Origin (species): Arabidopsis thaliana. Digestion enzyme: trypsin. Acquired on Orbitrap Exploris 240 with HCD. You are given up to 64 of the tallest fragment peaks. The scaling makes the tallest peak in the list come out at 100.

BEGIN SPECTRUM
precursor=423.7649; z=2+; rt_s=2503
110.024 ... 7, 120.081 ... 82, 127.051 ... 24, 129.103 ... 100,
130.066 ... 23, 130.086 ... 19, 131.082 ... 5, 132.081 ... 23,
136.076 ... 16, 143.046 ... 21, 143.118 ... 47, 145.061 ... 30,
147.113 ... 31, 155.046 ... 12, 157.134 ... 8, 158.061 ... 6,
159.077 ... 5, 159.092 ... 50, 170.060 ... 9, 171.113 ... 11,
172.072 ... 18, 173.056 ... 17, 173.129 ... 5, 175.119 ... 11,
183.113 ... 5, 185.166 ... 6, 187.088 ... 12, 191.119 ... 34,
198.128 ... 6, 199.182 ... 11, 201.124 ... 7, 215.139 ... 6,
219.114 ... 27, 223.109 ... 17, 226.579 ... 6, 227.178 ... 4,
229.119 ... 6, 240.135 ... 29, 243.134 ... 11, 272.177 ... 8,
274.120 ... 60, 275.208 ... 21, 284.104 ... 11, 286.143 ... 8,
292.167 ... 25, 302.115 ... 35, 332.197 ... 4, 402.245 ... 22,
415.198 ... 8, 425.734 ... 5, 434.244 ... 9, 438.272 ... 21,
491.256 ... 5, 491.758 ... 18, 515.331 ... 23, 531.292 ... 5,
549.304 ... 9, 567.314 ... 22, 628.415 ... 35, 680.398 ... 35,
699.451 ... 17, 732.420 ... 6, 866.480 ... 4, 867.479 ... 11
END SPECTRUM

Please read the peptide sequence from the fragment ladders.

The neutral mass calculated from the precursor m/z 423.7649 and charge 2+ is 845.515 Da.

The y ions, taken from the C-terminus, build up from water plus a proton (19.018):
y1 175.119: +156.101 = R
y3 402.245: +227.126 = possibly A + R, or L/I + N, or Q + V
y4 515.331: +113.086 = L/I
y5 628.415: +113.084 = L/I
y6 699.451: +71.036 = A
Subtracting the last y ion from MH+: 147.07 = F

We read the b series from the N-terminus, starting from a proton (1.007):
b2 219.114: +218.107 = possibly A + F
b3 332.197: +113.083 = L/I

Sequence with mass gaps: FALL[227.126 Da]R. L = Leu or Ile.

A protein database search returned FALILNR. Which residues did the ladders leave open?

LN accounts for the 227.126 gap (calc. 227.127).
The whole peptide comes to 845.512 Da, against 845.515 measured.

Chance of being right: 99%
Annotation: immonium F (120.08); y1 (175.12); a2 (191.12); b2 (219.11); b3 (332.20); y3 (402.25); y4 (515.33); y5 (628.42); y6 (699.45)
Another precursor seems to contribute: DGIDWLEYKK [z=3] - y1 (147.11); b2 (173.06); y2 (275.21); b3 (286.14); y3 (438.27); y4 (567.31); y5 (680.40); y6 (866.48)